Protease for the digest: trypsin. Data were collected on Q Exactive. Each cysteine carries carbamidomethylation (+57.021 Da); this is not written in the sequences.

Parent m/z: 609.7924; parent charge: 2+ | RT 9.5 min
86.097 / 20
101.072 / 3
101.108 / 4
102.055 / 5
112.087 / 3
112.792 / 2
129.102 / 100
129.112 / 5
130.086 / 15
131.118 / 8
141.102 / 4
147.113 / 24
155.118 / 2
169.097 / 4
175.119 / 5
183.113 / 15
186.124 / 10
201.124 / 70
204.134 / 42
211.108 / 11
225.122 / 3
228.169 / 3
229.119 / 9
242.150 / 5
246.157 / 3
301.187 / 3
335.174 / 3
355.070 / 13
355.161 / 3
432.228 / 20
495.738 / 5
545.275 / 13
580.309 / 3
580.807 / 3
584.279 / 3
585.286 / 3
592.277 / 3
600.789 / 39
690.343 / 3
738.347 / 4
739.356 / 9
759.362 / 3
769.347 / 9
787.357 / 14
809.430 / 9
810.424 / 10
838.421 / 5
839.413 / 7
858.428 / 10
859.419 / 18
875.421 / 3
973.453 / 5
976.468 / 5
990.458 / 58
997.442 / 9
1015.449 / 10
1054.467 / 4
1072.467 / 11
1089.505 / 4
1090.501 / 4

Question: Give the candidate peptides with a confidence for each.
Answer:
* EVGSEREPMGK, very strong

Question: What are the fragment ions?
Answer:
101.108 → imm(K)
102.055 → a1
112.087 → imm(R-NH3)
129.102 → y1-H2O
130.086 → y1-NH3
147.113 → y1
186.124 → y2-H2O
201.124 → a2
204.134 → y2
211.108 → b2-H2O
229.119 → b2
335.174 → y3
355.161 → b4-H2O
432.228 → y4
495.738 → y9^2
545.275 → y10^2
600.789 → p-H2O^2
759.362 → a7
769.347 → b7-H2O
787.357 → b7
973.453 → y9-NH3
990.458 → y9
997.442 → b9-H2O
1015.449 → b9
1054.467 → b10-H2O
1072.467 → b10
Probably mixed in: RPGSGEPGVKPATGSSGPGK, 3+, precursor 608.32. Ions: y3 301.187, b6 584.279, y8 690.343, y10 858.428